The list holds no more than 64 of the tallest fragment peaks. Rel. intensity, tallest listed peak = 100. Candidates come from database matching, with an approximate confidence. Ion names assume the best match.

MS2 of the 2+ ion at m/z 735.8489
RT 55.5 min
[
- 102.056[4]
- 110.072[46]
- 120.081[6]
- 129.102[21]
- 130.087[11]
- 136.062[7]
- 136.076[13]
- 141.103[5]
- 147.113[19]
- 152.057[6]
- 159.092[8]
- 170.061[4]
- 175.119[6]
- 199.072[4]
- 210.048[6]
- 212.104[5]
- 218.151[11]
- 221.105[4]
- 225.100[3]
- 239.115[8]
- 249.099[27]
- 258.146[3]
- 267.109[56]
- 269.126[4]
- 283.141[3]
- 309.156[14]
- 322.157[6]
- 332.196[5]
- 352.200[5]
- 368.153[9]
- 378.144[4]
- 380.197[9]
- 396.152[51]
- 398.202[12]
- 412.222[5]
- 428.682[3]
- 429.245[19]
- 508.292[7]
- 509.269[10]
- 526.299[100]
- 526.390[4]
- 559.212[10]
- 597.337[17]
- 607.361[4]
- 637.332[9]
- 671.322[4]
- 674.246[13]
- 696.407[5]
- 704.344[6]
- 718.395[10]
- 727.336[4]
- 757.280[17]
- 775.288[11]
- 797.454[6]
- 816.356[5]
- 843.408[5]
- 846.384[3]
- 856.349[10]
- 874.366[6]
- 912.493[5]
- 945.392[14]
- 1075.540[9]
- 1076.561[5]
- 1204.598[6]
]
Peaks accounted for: 147.113 [y1] | 218.151 [y2] | 332.196 [y3] | 429.245 [y4] | 526.299 [y5] | 597.337 [y6] | 696.407 [y7] | 797.454 [y8] | 912.493 [y9] | 1075.540 [y10] | 1204.598 [y11] | 671.322 [y12++] | 267.109 [b2] | 396.152 [b3] | 559.212 [b4] | 674.246 [b5] | 775.288 [b6] | 874.366 [b7] | 945.392 [b8] | 129.102 [y1-H2O] | 130.087 [y1-NH3] | 412.222 [y4-NH3] | 509.269 [y5-NH3] | 249.099 [b2-H2O] | 378.144 [b3-H2O] | 757.280 [b6-H2O] | 856.349 [b7-H2O] | 428.682 [b7-H2O++] | 102.056 [a1] | 239.115 [a2] | 368.153 [a3] | 727.336 [precursor-NH3++] | 212.104 [int PN] | 283.141 [int PNA] | 309.156 [int PPN] | 380.197 [int APPN] | 110.072 [immonium H] | 136.076 [immonium Y]
Likeliest peptide: [Acetyl]-SHEYDTVAPPNAK, probability 99%
Mods: acetylation on the N-terminus | Elemental formula: C64H95N17O23 | Theoretical neutral mass: 1469.6787 Da | Precursor error: +3.1 ppm | Bond coverage: 12 of 12 | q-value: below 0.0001 | Source protein: Ribosomal RNA small subunit methyltransferase nep-1 (emg-1, Q9XX15) | Species: Caenorhabditis elegans | Precursor neutral mass: 1469.683 Da

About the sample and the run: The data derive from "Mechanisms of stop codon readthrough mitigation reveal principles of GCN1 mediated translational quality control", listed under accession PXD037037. The study covers Caenorhabditis elegans and Homo sapiens. The proteins underwent trypsin digestion. For these measurements the instrument was Q Exactive HF and fragmentation was done by HCD.